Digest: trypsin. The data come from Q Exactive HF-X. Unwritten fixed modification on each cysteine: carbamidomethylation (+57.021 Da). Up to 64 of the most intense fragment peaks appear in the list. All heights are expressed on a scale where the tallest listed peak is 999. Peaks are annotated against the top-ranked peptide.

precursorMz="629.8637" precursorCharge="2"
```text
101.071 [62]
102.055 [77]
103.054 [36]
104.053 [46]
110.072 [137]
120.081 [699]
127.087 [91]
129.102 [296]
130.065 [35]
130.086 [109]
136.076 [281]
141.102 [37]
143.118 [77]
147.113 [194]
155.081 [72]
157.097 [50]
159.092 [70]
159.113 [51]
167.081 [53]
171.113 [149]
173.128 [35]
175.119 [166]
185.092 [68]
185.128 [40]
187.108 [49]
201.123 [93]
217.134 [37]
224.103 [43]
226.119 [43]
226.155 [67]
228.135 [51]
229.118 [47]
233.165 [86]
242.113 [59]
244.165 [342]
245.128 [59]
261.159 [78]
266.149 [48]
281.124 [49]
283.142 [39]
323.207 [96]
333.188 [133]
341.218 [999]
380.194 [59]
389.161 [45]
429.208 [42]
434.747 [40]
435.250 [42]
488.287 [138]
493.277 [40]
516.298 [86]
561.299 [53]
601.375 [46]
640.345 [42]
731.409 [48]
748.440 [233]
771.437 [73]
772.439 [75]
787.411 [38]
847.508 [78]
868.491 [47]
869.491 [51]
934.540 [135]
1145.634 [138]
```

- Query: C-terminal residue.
  R = arginine.

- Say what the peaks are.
    175.119 y1+ +R
  561.299 y5+
  516.298 y9++
  1145.634 y11+ +GG
  171.113 b2+ +LG
  228.135 b3+ +G
  341.218 b4+ +L
  601.375 b6+ +LF
  640.345 y6-H2O+
  787.411 y7-H2O+
  323.207 b4-H2O+
  143.118 a2+
  120.081 Imm-F

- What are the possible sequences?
  * LGGLLFPASDLR (prob. 95%)